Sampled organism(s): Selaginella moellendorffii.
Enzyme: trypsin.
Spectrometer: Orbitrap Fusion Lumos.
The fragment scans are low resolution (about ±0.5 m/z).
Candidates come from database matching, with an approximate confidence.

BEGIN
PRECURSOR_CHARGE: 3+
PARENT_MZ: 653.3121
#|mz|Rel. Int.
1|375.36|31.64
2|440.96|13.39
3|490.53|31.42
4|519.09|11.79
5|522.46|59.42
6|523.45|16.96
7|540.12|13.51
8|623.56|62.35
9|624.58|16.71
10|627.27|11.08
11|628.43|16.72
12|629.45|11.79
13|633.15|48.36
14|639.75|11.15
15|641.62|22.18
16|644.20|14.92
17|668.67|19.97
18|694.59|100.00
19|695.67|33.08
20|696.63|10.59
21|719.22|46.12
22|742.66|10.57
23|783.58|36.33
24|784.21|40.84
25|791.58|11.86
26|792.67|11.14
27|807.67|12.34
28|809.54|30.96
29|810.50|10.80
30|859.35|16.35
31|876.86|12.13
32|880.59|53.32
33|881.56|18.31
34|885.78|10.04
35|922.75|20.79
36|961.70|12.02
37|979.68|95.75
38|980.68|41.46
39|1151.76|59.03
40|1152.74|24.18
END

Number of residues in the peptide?
Number of residues: 18.

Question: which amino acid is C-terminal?
The residue is lysine (K).

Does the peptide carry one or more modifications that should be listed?
No, there is none to report.

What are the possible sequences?
TSNEDVYAVGDIATFPMK, 0.99

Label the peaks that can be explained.
694.59 is y6, 979.68 is y9 or b9, 623.56 is y5, 522.46 is y4, 1151.76 is b11, 880.59 is b8, 633.15 is b12^2, 719.22 is b14^2, 783.58 is b15-H2O^2, 695.67 is y6+i, 375.36 is y3, 490.53 is b9^2 or y9^2, 809.54 is b7, 1152.74 is b11+i, 922.75 is y8, 668.67 is b13^2, 881.56 is b8+i, 523.45 is y4+i, 628.43 is b6-H2O, 624.58 is y5+i, 540.12 is y10^2, 440.96 is b8^2, 807.67 is y7, 876.86 is y16-H2O^2, 961.70 is y9-H2O or b9-H2O, 791.58 is b7-H2O, 519.09 is b10^2, 810.50 is b7+i, 885.78 is y16^2

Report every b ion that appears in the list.
b7, b8, b10, b11, b12, b13 and b14.